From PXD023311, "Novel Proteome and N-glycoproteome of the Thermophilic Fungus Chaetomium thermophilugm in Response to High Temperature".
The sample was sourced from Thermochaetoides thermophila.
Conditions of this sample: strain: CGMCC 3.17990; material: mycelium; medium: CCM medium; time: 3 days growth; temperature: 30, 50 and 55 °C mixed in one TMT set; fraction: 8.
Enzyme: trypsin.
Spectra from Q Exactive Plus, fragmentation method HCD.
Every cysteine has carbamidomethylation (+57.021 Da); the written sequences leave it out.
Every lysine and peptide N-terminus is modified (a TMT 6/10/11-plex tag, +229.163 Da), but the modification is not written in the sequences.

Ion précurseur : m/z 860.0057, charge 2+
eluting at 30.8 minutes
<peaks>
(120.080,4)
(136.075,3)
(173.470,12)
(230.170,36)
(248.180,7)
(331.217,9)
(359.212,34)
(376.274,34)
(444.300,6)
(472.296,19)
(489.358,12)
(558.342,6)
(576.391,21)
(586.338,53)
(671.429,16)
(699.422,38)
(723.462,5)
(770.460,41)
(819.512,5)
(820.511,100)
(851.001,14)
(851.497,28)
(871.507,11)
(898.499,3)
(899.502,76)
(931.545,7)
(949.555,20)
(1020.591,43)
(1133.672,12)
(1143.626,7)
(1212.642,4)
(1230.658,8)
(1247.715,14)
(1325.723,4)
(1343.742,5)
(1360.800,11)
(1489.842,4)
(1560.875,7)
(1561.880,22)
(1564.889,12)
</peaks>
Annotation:
m/z 120.080: F immonium
m/z 230.170: whole tag
m/z 331.217: a(1)
m/z 359.212: b(1)
m/z 376.274: y(1)
m/z 444.300: a(2)
m/z 472.296: b(2)
m/z 489.358: y(2)
m/z 558.342: a(3)
m/z 576.391: y(3)
m/z 586.338: b(3)
m/z 671.429: a(4)
m/z 699.422: b(4)
m/z 723.462: y(4)
m/z 770.460: b(5)
m/z 820.511: y(5)
m/z 851.001: p-H2O(2+)
m/z 851.497: p-NH3(2+)
m/z 871.507: a(6)
m/z 899.502: b(6)
m/z 931.545: y(6)-H2O
m/z 949.555: y(6)
m/z 1020.591: y(7)
m/z 1133.672: y(8)
m/z 1143.626: b(8)
m/z 1212.642: b(9)-H2O
m/z 1230.658: b(9)
m/z 1247.715: y(9)
m/z 1325.723: b(10)-H2O
m/z 1343.742: b(10)
m/z 1360.800: y(10)
Assignment: ELNIAEPFSLK, probability 99%
PTMs: only the fixed ones | Monoisotopic mass: 1718.0020 Da | Explained intensity: 90% | Bond coverage: 10 of 10 | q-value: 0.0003 | From protein: Uncharacterized protein (CTHT_0040760, G0SA25) | Observed mass: 1717.997 Da | Stretches of unproven order: none